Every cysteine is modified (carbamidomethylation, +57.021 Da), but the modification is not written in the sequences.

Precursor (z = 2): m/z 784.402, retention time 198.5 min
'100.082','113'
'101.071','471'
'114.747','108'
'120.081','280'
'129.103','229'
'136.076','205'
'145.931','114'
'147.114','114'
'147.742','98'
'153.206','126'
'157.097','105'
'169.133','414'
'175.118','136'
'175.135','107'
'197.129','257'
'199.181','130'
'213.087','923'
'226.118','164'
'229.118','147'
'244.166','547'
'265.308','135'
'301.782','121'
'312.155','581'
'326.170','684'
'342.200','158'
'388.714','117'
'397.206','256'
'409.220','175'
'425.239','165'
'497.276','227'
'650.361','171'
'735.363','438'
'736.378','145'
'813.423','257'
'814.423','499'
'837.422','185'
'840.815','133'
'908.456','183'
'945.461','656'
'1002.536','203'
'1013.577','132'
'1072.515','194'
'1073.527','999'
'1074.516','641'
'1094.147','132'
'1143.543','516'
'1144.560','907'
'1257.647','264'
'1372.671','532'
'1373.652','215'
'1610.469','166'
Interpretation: VPDLAQMYQLFSR (0.99)
PTMs: none; Formula: C71H110N18O20S; Calculated monoisotopic mass: 1566.7864 Da; Protein match: Cullin-4A (CUL4A, Q13619); Position in protein: 316-328; Observed mass: 1566.789 Da; Residues the ladder does not order: V1-P2, Q6-M7, Q9-L10, F11-S12
Identified fragments: PDL internal = 326.170, b3 = 312.155, Imm-Q = 101.071, a2 = 169.133, Imm-F = 120.081, y6 = 813.423, b2 = 197.129, PDLA internal = 397.206, Imm-Y = 136.076, y8 = 1072.515, y3 = 409.220, y5 = 650.361, b4 = 425.239, y1 = 175.118

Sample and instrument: The sample derives from Homo sapiens. Recorded for this sample: strain: MCF7; material: cell line. Proteolysis: trypsin. The fragments were produced by HCD.